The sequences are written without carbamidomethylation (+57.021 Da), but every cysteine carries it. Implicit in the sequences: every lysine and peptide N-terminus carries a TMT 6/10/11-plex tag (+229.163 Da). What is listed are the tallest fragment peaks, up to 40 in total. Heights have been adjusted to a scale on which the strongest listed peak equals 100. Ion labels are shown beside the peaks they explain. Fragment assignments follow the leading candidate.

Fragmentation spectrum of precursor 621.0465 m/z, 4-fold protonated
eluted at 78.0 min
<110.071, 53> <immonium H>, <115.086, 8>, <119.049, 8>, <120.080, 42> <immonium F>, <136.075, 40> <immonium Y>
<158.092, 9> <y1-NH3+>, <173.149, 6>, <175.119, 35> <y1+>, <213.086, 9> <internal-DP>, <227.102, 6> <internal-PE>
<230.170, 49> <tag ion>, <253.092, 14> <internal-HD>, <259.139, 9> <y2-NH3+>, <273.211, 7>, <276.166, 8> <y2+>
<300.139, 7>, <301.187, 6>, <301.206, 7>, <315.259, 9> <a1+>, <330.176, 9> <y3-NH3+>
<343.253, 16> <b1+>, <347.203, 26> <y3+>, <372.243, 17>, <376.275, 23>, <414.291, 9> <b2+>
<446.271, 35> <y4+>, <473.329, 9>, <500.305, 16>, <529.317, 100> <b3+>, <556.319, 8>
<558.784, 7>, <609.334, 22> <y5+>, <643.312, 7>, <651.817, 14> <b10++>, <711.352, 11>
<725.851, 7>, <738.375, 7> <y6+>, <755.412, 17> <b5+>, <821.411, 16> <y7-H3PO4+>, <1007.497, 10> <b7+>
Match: IADPEHDHTGFLT[Phospho]EYVATR, 98%
Calculated monoisotopic mass: 2480.1576 Da
Precursor mass error: -0.3 ppm
Explained intensity: 78%
Protein: Mitogen-activated protein kinase 3 (MAPK3, P27361)
Protein's organism: Homo sapiens
Measured neutral mass: 2480.157 Da
Order not fixed by the main ion series: P4-E5, H6-D7, H8-G10, F11-T13

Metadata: The sample was prepared from Homo sapiens. Digestion was done with trypsin. The instrument in this experiment was Q Exactive.